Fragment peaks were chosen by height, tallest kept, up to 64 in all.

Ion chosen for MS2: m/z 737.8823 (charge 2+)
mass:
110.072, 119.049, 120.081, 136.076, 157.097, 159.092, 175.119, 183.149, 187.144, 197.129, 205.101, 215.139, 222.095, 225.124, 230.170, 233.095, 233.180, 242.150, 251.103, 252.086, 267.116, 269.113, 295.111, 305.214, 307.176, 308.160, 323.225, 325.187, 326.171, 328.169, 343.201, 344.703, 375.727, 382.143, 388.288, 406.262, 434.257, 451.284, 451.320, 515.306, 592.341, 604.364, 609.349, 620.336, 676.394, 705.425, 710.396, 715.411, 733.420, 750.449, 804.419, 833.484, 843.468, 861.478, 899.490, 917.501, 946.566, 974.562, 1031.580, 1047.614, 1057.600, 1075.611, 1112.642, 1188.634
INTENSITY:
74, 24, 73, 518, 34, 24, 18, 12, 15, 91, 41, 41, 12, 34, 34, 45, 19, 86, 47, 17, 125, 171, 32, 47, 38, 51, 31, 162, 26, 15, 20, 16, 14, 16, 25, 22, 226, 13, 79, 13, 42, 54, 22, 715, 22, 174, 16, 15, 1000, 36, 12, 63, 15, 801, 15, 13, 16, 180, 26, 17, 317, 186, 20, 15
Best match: (tmtpro)-EWLQLTMYS
Estimated confidence: 99%
Other candidates: -
Modified residues: a TMTpro tag on the N-terminus | Chemical formula: C62[13C]7H104N12[15N]2O19S | Monoisotopic mass: 1473.7498 Da | Explained intensity: 85% | Cleavages seen: 7 of 8
Peak assignments: 269.113 -> y_2, 434.257 -> b_1, 620.336 -> b_2, 733.420 -> b_3, 861.478 -> b_4, 974.562 -> b_5, 1075.611 -> b_6, 251.103 -> y_2-H2O, 382.143 -> y_3-H2O, 715.411 -> b_3-H2O, 843.468 -> b_4-H2O, 1057.600 -> b_6-H2O, 1188.634 -> b_7-H2O, 406.262 -> a_1, 592.341 -> a_2, 705.425 -> a_3, 833.484 -> a_4, 946.566 -> a_5, 1047.614 -> a_6, 187.144 -> LT-CO internal, 197.129 -> LT-H2O internal, 205.101 -> TM-CO internal, 215.139 -> LT internal, 233.095 -> TM internal, 242.150 -> LQ internal, 267.116 -> MY-CO internal, 295.111 -> MY internal, 325.187 -> QLT-H2O internal, 343.201 -> QLT internal, 136.076 -> immonium Y, 159.092 -> immonium W, 305.214 -> whole tag

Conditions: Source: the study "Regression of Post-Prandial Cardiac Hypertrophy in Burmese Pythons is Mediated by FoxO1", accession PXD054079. The sample was sourced from Python bivittatus. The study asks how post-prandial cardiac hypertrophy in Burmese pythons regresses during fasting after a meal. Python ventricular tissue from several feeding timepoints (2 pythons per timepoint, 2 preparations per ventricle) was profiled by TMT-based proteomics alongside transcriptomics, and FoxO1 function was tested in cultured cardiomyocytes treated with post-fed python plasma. Conditions of this sample: material: heart ventricle tissue; mixed: pooled feeding timepoints (TMT multiplex). Cleaved with trypsin. Instrument = Q Exactive HF-X. Processing: isotope clusters collapsed and converted to charge 1; other peaks left as measured.